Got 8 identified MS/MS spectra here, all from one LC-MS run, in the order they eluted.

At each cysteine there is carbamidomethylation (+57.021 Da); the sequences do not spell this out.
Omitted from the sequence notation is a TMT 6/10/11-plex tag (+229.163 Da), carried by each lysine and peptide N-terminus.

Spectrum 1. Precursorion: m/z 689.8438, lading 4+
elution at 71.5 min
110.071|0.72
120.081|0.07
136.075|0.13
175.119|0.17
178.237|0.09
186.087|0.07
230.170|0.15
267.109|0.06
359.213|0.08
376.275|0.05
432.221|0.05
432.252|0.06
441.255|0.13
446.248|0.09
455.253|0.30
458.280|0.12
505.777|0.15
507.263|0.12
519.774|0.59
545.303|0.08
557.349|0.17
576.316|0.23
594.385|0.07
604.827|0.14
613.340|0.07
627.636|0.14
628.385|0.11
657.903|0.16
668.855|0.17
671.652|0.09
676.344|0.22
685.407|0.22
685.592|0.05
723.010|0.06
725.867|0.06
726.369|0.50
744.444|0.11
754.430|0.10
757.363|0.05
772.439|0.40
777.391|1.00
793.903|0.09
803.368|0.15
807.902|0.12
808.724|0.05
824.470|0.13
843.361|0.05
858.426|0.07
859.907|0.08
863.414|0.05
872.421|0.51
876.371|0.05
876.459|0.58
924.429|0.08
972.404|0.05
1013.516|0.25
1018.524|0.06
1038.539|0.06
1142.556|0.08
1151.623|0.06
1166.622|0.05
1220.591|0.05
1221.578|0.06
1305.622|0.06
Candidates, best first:
1. EVVAGSHELGQDYEHVTMLQER, near certain
Annotated peaks:
175.119 y1
432.221 y3
545.303 y4
676.344 y5
777.391 y6
876.459 y7
1013.516 y8
507.263 y8(2+)
1142.556 y9
1305.622 y10
803.368 y13(2+)
859.907 y14(2+)
924.429 y15(2+)
359.213 b1
458.280 b2
557.349 b3
628.385 b4
685.407 b5
772.439 b6
455.253 b7(2+)
1038.539 b8
519.774 b8(2+)
1151.623 b9
576.316 b9(2+)
604.827 b10(2+)
668.855 b11(2+)
726.369 b12(2+)
807.902 b13(2+)
872.421 b14(2+)
627.636 b15(3+)
754.430 b6-H2O
446.248 b7-H2O(2+)
863.414 b14-H2O(2+)
744.444 a6
186.087 GQ internal
267.109 HE internal
110.071 H immonium
136.075 Y immonium
230.170 tag ion

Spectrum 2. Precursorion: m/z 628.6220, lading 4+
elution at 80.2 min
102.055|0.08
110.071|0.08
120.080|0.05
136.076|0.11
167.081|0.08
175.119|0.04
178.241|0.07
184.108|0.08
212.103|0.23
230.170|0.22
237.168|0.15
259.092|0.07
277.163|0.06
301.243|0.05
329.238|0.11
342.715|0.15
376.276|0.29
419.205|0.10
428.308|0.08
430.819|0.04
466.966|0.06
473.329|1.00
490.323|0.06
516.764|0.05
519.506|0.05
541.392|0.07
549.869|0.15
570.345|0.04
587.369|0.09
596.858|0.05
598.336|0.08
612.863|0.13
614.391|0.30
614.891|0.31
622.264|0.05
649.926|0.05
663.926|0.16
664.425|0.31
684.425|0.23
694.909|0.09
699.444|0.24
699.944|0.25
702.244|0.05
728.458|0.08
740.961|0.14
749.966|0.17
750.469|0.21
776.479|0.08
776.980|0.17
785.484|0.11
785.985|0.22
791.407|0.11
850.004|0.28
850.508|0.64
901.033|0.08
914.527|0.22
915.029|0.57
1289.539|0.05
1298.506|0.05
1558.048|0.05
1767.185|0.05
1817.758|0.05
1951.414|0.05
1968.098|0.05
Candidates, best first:
1. VVIAEKEVATAEEPNPK, near certain
Annotated peaks:
376.276 y1
473.329 y2
237.168 y2(2+)
587.369 y3
684.425 y4
342.715 y4(2+)
329.238 b1
428.308 b2
541.392 b3
549.869 b6(2+)
614.391 b7(2+)
663.926 b8(2+)
699.444 b9(2+)
749.966 b10(2+)
785.484 b11(2+)
850.004 b12(2+)
914.527 b13(2+)
570.345 y3-NH3
740.961 b10-H2O(2+)
776.479 b11-H2O(2+)
301.243 a1
184.108 PN-CO internal
212.103 PN internal
259.092 EE internal
102.055 E immonium
230.170 tag ion
614.891 b7(2+) iso1
699.944 b9(2+) iso1
750.469 b10(2+) iso1

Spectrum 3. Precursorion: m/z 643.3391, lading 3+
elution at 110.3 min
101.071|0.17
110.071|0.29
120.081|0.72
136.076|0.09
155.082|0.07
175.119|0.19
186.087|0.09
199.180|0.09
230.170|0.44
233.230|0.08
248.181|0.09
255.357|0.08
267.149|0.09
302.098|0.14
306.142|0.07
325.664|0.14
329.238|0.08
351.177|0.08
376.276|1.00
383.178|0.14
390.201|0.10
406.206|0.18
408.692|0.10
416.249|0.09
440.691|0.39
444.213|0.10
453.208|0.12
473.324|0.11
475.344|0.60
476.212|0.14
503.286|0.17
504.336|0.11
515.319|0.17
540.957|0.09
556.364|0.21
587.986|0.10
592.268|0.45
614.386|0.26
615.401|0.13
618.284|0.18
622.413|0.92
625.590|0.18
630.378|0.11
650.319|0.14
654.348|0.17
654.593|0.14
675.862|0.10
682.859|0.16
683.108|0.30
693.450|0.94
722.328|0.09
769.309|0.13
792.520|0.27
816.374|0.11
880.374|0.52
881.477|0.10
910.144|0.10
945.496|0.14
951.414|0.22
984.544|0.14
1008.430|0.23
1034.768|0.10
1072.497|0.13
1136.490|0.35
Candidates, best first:
1. CLM[Oxidation]DDAGQVAFVK, near certain
Annotated peaks:
376.276 y1
475.344 y2
622.413 y3
693.450 y4
792.520 y5
390.201 b1
503.286 b2
650.319 b3
880.374 b5
951.414 b6
1008.430 b7
1136.490 b8
816.374 b5-CH4SO
1072.497 b8-CH4SO
186.087 GQ internal
302.098 DDA internal
101.071 Q immonium
120.081 F immonium
230.170 tag ion

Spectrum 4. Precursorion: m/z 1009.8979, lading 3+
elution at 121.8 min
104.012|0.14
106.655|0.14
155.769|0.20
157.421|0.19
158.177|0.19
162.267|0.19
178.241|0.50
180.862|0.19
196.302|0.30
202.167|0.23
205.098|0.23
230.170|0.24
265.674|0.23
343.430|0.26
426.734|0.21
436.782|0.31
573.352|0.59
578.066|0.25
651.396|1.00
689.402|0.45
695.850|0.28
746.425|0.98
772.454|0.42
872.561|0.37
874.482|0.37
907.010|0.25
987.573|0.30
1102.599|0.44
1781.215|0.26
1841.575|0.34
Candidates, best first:
1. LKGDVSSVGLEGPDIDLQGPESK, very likely
Annotated peaks:
689.402 y4
746.425 y5
874.482 y6
987.573 y7
1102.599 y8
872.561 b4
436.782 b4(2+)
573.352 b7(2+)
651.396 b9(2+)
772.454 b11(2+)
907.010 b14(2+)
230.170 tag ion

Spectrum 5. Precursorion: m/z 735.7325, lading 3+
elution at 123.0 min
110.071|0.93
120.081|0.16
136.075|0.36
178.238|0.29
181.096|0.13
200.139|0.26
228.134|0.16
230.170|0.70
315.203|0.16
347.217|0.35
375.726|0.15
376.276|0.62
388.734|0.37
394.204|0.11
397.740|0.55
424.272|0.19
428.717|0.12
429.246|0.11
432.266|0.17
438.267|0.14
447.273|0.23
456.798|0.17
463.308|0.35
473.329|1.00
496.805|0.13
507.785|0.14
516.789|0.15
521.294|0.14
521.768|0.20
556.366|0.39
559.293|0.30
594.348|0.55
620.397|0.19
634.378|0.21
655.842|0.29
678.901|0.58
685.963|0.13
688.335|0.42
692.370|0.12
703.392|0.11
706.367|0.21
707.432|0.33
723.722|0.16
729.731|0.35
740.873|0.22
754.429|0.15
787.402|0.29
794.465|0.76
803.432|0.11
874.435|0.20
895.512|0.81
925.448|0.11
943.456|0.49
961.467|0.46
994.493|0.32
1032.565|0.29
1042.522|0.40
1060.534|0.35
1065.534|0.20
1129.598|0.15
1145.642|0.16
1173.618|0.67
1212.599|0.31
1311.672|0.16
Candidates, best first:
1. DVDEVSSVLHTSIMSK, near certain
Annotated peaks:
376.276 y1
463.308 y2
594.348 y3
707.432 y4
794.465 y5
397.740 y5(2+)
895.512 y6
1032.565 y7
516.789 y7(2+)
559.293 b3
688.335 b4
787.402 b5
874.435 b6
961.467 b7
1060.534 b8
1173.618 b9
655.842 b10(2+)
706.367 b11(2+)
388.734 y5-H2O(2+)
507.785 y7-H2O(2+)
943.456 b7-H2O
1042.522 b8-H2O
740.873 b12-H2O(2+)
729.731 parent-H2O(3+)
110.071 H immonium
230.170 tag ion

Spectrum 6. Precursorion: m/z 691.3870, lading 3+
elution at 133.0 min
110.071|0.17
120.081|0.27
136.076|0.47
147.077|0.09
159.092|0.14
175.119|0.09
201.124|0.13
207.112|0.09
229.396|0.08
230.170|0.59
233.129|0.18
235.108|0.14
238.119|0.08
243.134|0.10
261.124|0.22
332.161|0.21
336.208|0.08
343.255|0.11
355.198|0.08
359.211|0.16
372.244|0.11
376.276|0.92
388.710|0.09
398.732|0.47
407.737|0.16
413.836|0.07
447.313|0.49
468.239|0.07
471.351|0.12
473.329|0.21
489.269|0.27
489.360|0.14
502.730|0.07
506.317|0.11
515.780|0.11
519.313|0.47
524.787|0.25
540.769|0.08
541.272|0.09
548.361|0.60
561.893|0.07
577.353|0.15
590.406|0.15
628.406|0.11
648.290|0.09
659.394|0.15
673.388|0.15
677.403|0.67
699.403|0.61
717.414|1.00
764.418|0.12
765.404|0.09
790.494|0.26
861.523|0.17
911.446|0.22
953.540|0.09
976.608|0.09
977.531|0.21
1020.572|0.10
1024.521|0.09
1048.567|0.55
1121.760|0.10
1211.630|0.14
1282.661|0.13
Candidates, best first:
1. AAFPTPYAYAIETAK, near certain
Annotated peaks:
376.276 y1
447.313 y2
548.361 y3
677.403 y4
790.494 y5
861.523 y6
372.244 b2
519.313 b3
717.414 b5
977.531 b7
1048.567 b8
1211.630 b9
1282.661 b10
659.394 y4-H2O
699.403 b5-H2O
1020.572 a8
207.112 YA-CO internal
233.129 PY-CO internal
235.108 YA internal
243.134 IE internal
261.124 PY internal
332.161 PYA internal
120.081 F immonium
136.076 Y immonium
230.170 tag ion

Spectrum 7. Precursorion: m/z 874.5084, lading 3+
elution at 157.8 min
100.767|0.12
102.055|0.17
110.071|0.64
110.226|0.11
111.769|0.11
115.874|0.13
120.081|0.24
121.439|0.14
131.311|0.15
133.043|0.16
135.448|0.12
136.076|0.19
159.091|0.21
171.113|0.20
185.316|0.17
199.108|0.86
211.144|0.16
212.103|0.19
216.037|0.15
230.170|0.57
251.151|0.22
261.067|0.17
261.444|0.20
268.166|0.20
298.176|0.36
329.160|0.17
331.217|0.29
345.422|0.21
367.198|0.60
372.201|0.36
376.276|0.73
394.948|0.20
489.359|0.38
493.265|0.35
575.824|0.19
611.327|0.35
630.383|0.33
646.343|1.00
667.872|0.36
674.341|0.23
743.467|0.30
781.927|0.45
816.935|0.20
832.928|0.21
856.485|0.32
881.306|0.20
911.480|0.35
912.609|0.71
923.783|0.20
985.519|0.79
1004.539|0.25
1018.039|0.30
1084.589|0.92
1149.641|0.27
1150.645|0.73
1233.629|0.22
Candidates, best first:
1. GMLDPLEVHLLDFPNIVIK, near certain
Annotated peaks:
376.276 y1
489.359 y2
912.609 y6
646.343 b4
856.485 b6
985.519 b7
1084.589 b8
611.327 b9(2+)
667.872 b10(2+)
781.927 b12(2+)
102.055 E immonium
110.071 H immonium
120.081 F immonium
230.170 tag ion

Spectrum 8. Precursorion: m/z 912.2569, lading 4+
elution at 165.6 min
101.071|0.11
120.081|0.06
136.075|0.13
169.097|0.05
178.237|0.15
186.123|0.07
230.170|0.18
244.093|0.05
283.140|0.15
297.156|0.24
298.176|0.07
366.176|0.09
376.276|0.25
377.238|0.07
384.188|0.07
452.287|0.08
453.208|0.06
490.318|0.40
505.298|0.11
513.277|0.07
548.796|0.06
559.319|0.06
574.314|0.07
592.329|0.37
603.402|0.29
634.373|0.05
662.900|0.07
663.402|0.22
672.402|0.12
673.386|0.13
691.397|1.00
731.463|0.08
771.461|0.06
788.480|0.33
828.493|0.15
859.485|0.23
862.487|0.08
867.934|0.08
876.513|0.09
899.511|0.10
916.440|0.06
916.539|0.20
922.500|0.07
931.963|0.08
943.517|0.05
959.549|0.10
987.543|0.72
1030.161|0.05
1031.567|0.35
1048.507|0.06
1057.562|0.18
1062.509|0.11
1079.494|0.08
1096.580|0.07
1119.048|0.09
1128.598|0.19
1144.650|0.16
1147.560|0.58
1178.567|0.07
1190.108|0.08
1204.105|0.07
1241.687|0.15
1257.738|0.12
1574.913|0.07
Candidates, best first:
1. FQSVPAQPGQTSPLLQYFGILLDQGQLNK, near certain
Annotated peaks:
376.276 y1
490.318 y2
603.402 y3
731.463 y4
788.480 y5
916.539 y6
1031.567 y7
1144.650 y8
1257.738 y9
1574.913 y12
377.238 b1
505.298 b2
592.329 b3
691.397 b4
859.485 b6
987.543 b7
771.461 y5-NH3
899.511 y6-NH3
574.314 b3-H2O
673.386 b4-H2O
663.402 a4
959.549 a7
169.097 PA internal
244.093 DQ internal
283.140 QPG internal
297.156 PAQ internal
298.176 SPL internal
384.188 PGQT internal
452.287 PLLQ internal
101.071 Q immonium
120.081 F immonium
136.075 Y immonium
230.170 tag ion
Likely interfering peptide: LYQVEYAMEAIGHAGTCLGILANDGVLLAAER (4+), giving y5 559.319, b3 634.373, y6 672.402, y8 828.493, b5 862.487, y9 943.517, y10 1057.562, b7 1096.580, y11 1128.598, y12 1241.687

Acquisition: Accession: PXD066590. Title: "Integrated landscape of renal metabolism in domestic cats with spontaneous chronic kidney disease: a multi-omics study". organism=Felis catus. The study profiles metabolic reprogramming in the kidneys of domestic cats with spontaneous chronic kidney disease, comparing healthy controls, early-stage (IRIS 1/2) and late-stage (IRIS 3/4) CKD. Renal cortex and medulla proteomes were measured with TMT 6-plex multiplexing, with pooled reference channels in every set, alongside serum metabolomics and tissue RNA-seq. Digested with trypsin. Instrument = Orbitrap Fusion Lumos.